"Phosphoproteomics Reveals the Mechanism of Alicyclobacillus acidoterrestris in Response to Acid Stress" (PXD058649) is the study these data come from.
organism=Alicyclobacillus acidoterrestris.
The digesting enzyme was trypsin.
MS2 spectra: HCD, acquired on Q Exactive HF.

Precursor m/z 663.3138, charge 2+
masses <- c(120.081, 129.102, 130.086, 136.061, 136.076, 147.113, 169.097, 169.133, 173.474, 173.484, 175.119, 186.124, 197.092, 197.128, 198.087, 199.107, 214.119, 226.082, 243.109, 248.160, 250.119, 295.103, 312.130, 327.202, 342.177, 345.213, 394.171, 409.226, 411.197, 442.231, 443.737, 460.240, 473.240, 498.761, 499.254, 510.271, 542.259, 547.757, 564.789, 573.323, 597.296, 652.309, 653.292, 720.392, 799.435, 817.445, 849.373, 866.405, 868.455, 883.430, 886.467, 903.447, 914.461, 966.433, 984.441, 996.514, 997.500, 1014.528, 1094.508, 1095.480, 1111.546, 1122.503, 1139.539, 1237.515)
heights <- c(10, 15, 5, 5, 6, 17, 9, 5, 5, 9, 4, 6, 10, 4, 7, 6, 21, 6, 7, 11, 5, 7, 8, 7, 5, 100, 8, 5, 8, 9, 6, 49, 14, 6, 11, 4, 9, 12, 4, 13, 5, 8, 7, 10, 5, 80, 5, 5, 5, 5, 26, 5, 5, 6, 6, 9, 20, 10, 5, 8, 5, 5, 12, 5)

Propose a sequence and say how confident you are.
VNQS[Phospho]PFIDPTK
How sure: 90%

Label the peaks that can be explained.
120.081 -> imm. F | 129.102 -> y1-H2O | 130.086 -> y1-NH3 | 147.113 -> y1 | 186.124 -> a2 | 197.092 -> b2-NH3 | 199.107 -> internal PT | 214.119 -> b2 | 243.109 -> internal NQ | 248.160 -> y2 | 327.202 -> y3-H2O | 342.177 -> b3 | 345.213 -> y3 | 409.226 -> y7++ | 411.197 -> b4-H3PO4 | 442.231 -> y4-H2O | 443.737 -> y8-H3PO4++ | 460.240 -> y4 | 473.240 -> internal PFID | 564.789 -> y10-H3PO4++ | 573.323 -> y5 | 720.392 -> y6 | 799.435 -> y7-H2O | 817.445 -> y7 | 883.430 -> b8-H3PO4 | 886.467 -> y8-H3PO4 | 966.433 -> y8-H2O | 984.441 -> y8 | 1014.528 -> y9-H3PO4 | 1095.480 -> y9-NH3

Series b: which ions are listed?
b2 and b3.

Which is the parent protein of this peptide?
Uncharacterized protein (K1I37_09945, T0C0Z7), residues 11 to 21.

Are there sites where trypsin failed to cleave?
None were missed.

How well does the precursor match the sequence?
Theory gives m/z 663.3105; the error is then +5.0 ppm.